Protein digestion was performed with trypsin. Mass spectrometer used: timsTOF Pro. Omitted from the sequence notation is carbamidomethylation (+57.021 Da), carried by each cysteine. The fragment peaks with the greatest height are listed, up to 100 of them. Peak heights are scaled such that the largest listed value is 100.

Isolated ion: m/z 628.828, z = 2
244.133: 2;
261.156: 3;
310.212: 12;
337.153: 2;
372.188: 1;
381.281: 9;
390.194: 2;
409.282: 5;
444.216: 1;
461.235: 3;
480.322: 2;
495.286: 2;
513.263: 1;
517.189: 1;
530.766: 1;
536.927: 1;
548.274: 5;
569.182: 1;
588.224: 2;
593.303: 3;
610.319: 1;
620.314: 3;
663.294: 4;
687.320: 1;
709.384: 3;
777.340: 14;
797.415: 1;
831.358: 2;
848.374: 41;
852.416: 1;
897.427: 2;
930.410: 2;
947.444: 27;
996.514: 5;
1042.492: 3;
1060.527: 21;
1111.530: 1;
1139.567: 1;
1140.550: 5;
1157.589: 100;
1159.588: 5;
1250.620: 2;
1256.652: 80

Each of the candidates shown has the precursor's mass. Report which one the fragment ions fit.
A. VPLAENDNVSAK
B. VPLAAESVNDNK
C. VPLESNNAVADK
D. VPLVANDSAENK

(D)

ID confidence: firm
Peak annotations: 261.156 y2 +NK | 390.194 y3 +E | 461.235 y4 +A | 548.274 y5 +S | 663.294 y6 +D | 777.340 y7 +N | 848.374 y8 +A | 947.444 y9 +V | 1060.527 y10 +L | 530.766 y10++ | 1157.589 y11 +P | 310.212 b3 +VPL | 409.282 b4 +V | 480.322 b5 +A | 709.384 b7 +ND | 996.514 b10 +SAE | 244.133 y2-NH3 | 372.188 y3-H2O | 444.216 y4-NH3 | 831.358 y8-NH3 | 930.410 y9-NH3 | 1139.567 y11-H2O | 1140.550 y11-NH3 | 620.314 prec-NH3++ | 1256.652 prec | 610.319 internal PLVAND